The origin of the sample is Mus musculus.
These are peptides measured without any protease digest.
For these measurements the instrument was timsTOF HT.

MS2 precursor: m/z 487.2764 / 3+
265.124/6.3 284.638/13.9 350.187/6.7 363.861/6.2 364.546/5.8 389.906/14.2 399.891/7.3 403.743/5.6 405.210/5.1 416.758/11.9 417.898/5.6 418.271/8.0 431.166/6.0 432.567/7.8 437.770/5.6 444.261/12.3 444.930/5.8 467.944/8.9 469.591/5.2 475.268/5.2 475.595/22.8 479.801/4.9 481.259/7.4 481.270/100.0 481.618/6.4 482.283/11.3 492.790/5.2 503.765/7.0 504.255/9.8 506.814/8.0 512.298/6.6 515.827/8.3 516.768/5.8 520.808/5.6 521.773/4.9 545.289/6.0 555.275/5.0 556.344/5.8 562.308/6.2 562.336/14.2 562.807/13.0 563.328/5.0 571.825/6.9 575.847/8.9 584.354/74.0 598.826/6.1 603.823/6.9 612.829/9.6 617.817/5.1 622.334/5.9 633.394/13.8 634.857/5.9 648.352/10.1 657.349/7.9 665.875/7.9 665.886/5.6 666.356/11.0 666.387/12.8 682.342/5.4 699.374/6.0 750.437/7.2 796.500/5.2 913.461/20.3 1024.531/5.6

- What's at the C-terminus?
  K, that is, lysine.

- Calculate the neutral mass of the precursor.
  From (m/z − 1.00728) × 3 we get 1458.807 Da.

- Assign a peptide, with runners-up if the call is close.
  EYHRLQSKVTAK
Assignment confidence: almost certain, 99%

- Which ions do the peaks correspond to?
  284.64 b4-H2O++; 350.19 b5++; 389.91 y10+++; 405.21 b6-H2O++; 418.27 y4; 437.77 y8++; 444.26 y11+++; 481.27 precursor-H2O+++; 506.81 y9-H2O++; 515.83 y9++; 521.77 b8++; 562.31 b9-H2O++; 562.81 b9-NH3++; 575.85 y10-NH3++; 584.35 y10++; 612.83 b10-H2O++; 633.39 y6; 648.35 b11-H2O++; 657.35 b11++; 665.89 y11++; 682.34 b5-NH3; 1024.53 b8-H2O